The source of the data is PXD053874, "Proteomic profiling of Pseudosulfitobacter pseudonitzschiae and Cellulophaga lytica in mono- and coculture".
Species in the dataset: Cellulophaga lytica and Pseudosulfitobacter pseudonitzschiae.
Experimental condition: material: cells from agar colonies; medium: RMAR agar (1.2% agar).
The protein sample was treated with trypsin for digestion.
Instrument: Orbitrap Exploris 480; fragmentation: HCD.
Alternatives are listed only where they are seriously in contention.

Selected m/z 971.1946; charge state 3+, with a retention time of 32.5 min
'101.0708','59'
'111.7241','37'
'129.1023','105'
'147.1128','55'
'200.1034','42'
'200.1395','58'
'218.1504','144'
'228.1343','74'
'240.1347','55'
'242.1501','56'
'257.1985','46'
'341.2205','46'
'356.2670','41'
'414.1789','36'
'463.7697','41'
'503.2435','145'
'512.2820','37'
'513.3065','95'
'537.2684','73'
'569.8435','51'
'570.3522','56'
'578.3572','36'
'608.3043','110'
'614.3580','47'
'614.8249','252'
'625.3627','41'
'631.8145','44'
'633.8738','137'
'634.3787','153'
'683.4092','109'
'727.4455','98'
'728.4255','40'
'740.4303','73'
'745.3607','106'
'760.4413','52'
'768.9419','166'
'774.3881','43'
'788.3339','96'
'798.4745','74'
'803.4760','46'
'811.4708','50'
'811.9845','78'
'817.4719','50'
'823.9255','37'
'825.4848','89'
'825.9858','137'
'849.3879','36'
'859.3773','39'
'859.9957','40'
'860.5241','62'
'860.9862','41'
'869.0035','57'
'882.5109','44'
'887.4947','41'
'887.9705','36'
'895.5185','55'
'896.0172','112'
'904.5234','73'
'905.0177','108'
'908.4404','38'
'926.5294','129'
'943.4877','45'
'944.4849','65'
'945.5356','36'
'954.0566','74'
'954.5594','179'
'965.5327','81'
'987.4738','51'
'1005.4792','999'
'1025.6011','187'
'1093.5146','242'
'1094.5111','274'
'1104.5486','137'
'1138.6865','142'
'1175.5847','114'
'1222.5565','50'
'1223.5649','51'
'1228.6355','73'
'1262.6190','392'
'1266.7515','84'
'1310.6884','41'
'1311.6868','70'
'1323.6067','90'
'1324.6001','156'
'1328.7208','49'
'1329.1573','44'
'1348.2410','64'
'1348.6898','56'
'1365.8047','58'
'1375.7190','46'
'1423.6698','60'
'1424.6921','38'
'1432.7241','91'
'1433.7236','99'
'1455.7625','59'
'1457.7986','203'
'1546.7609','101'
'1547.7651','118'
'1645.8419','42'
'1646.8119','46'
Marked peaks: 147.1128 [y(1)]; 218.1504 [y(2)]; 537.2684 [y(5)]; 608.3043 [y(6)]; 745.3607 [y(7)]; 1005.4792 [y(9)]; 503.2435 [y(9)++]; 1104.5486 [y(10)]; 1175.5847 [y(11)]; 1262.6190 [y(12)]; 631.8145 [y(12)++]; 1375.7190 [y(13)]; 1432.7241 [y(14)]; 1546.7609 [y(15)]; 1645.8419 [y(16)]; 257.1985 [b(2)]; 129.1023 [b(2)++]; 356.2670 [b(3)]; 614.3580 [b(5)]; 727.4455 [b(6)]; 798.4745 [b(7)]; 926.5294 [b(8)]; 463.7697 [b(8)++]; 1025.6011 [b(9)]; 513.3065 [b(9)++]; 1138.6865 [b(10)]; 569.8435 [b(10)++]; 1266.7515 [b(11)]; 633.8738 [b(11)++]; 1365.8047 [b(12)]; 683.4092 [b(12)++]; 740.4303 [b(13)++]; 768.9419 [b(14)++]; 825.4848 [b(15)++]; 869.0035 [b(16)++]; 904.5234 [b(17)++]; 954.0566 [b(18)++]; 200.1395 [y(2)-H2O]; 987.4738 [y(9)-H2O]; 625.3627 [b(11)-NH3++]; 859.9957 [b(16)-H2O++]; 895.5185 [b(17)-H2O++]; 896.0172 [b(17)-NH3++]; 945.5356 [b(18)-NH3++]; 965.5327 [precursor-NH3+++]; 200.1034 [internal AQ]; 228.1343 [internal QV]; 242.1501 [internal LQ]; 341.2205 [internal QVL]; 101.0708 [Q immonium]; 634.3787 [b(11)++ 13C]; 825.9858 [b(15)++ 13C]; 905.0177 [b(17)++ 13C]; 1433.7236 [y(14) 13C]; 1547.7651 [y(15) 13C]
Likeliest peptide: KKVEELAQVLQVNGISAVPYHAGFDAK (99%)
Molecular formula: C132H211N35O39; Bond coverage: 21 of 26; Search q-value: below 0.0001; Source protein: DNA helicase RecQ (Celly_0030, F0RFC3); Protein positions: 247-273; Taxon: Cellulophaga lytica; Order not fixed by the main ion series: P19-Y20, G23-D25